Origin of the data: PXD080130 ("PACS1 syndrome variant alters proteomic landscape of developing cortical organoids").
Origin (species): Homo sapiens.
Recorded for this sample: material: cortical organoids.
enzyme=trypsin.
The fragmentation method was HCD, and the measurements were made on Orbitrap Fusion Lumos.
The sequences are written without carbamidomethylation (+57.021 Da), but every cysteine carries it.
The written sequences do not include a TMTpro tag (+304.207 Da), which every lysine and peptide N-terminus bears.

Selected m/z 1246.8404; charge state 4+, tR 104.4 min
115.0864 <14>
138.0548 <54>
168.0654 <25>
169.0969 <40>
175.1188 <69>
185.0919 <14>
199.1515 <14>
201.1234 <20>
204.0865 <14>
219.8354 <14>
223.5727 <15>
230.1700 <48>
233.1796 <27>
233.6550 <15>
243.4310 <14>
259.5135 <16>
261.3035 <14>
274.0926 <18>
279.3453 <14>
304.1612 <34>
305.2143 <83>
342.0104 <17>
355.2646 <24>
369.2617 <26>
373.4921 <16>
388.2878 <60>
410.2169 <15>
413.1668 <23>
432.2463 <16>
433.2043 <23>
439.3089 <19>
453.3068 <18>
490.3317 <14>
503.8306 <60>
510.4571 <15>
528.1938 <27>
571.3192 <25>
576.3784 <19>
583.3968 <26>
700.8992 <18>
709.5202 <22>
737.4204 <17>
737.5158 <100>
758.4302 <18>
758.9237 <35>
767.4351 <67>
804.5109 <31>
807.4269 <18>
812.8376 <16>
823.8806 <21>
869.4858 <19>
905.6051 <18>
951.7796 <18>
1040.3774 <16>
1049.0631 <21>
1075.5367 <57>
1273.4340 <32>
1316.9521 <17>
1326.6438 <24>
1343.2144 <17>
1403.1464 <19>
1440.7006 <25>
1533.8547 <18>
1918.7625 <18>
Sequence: KPAT(ph)PAEDDEDDDIDLFGSDNEEEDKEAAQLREER
Reliability: highly likely
PTMs: phosphorylation on T4; Error: +1.7 ppm; From protein: Elongation factor 1-delta (EEF1D, P29692); Position in protein: 144-178; Organism: Homo sapiens
Peaks accounted for:
115.0864 <14> <?>
138.0548 <54> <?>
168.0654 <25> <?>
169.0969 <40> <?>
175.1188 <69> <y(1)+>
185.0919 <14> <?>
199.1515 <14> <?>
201.1234 <20> <?>
204.0865 <14> <?>
219.8354 <14> <?>
223.5727 <15> <?>
230.1700 <48> <?>
233.1796 <27> <?>
233.6550 <15> <?>
243.4310 <14> <?>
259.5135 <16> <?>
261.3035 <14> <?>
274.0926 <18> <?>
279.3453 <14> <?>
304.1612 <34> <y(2)+>
305.2143 <83> <cleaved tag>
342.0104 <17> <?>
355.2646 <24> <?>
369.2617 <26> <b(1)++>
373.4921 <16> <?>
388.2878 <60> <?>
410.2169 <15> <?>
413.1668 <23> <internal PAED>
432.2463 <16> <?>
433.2043 <23> <y(3)+>
439.3089 <19> <?>
453.3068 <18> <b(3)++>
490.3317 <14> <?>
503.8306 <60> <?>
510.4571 <15> <?>
528.1938 <27> <internal PAEDD>
571.3192 <25> <?>
576.3784 <19> <?>
583.3968 <26> <?>
700.8992 <18> <b(8)-H3PO4++>
709.5202 <22> <a(1)+>
737.4204 <17> <?>
737.5158 <100> <b(1)+>
758.4302 <18> <?>
758.9237 <35> <y(10)-NH3++>
767.4351 <67> <y(10)++>
804.5109 <31> <?>
807.4269 <18> <?>
812.8376 <16> <?>
823.8806 <21> <?>
869.4858 <19> <?>
905.6051 <18> <b(3)+>
951.7796 <18> <?>
1040.3774 <16> <?>
1049.0631 <21> <?>
1075.5367 <57> <y(15)++>
1273.4340 <32> <?>
1316.9521 <17> <?>
1326.6438 <24> <y(20)-NH3++>
1343.2144 <17> <?>
1403.1464 <19> <?>
1440.7006 <25> <y(22)-NH3++>
1533.8547 <18> <y(10)+>
1918.7625 <18> <?>